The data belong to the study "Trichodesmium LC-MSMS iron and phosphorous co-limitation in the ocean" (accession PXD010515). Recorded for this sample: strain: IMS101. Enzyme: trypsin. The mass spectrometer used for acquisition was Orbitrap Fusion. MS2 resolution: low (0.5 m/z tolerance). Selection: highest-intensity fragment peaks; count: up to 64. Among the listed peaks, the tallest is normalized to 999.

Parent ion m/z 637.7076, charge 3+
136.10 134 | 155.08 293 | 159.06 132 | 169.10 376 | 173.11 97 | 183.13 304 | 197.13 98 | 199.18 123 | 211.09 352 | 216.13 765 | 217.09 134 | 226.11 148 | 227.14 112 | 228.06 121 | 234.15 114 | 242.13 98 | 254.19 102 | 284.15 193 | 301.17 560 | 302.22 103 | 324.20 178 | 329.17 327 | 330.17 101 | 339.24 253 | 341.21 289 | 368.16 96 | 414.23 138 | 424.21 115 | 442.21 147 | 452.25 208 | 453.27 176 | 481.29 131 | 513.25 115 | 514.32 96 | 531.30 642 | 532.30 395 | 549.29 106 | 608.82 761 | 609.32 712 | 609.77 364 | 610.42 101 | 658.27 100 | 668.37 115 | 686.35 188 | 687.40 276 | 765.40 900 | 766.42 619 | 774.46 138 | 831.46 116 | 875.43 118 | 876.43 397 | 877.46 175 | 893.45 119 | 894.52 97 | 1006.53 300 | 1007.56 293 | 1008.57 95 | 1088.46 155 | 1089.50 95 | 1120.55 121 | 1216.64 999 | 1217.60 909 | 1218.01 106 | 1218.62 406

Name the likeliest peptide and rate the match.
TGGLLGPVPLIQPHPSISK [99%]

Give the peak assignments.
159.06 b2 | 216.13 b3 | 234.15 y2 | 301.17 a4 | 329.17 b4 | 414.23 a5 | 424.21 b5-H2O | 442.21 b5 | 481.29 b6-H2O | 513.25 y5-H2O | 531.30 y5 | 608.82 y11(2+) | 658.27 y12(2+) | 668.37 y6 | 765.40 y7 | 875.43 y8-H2O | 893.45 y8 | 1006.53 y9 | 1216.64 y11 | 1217.60 y11 iso1

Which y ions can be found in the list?
y2, y5, y6, y7, y8, y9, y11 and y12.

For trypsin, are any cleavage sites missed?
None.

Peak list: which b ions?
b2, b3, b4 and b5.